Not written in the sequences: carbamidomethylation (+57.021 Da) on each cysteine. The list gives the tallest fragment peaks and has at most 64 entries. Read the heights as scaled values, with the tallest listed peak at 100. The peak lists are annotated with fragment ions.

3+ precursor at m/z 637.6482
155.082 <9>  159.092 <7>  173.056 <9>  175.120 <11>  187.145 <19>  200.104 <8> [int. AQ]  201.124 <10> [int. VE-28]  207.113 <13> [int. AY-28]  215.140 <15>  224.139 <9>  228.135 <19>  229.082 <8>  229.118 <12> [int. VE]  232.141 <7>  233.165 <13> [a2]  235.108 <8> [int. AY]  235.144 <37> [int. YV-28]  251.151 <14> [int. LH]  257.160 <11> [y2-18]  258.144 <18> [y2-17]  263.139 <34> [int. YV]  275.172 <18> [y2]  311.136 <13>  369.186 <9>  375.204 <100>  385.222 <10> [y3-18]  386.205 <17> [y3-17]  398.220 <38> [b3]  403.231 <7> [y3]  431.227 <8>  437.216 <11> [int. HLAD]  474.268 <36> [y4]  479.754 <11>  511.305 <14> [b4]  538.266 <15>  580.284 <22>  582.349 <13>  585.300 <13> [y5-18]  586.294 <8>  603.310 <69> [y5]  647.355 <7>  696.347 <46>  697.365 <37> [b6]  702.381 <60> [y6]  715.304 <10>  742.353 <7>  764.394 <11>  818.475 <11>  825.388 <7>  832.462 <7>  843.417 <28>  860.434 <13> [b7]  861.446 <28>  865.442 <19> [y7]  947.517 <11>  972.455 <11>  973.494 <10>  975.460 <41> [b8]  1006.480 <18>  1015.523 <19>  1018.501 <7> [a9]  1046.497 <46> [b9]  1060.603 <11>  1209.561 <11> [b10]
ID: FLHLADYDAYVEAQQK
Estimated probability: 0.99
Modified residues: none
Calculated monoisotopic mass: 1909.9210 Da
Precursor mass error: +0.9 ppm
Share of listed intensity explained: 54%
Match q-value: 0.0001
Precursor neutral mass: 1909.923 Da
Residues the ladder does not order: F1-H3, A5-D6, Q15-K16

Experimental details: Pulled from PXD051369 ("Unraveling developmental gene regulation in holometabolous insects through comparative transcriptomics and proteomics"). The material is from Bombyx mori. Sample conditions: material: whole animal; time: egg, freshly laid (white); stage: egg. For digestion, trypsin was used. Acquired on Orbitrap Exploris 480 with HCD.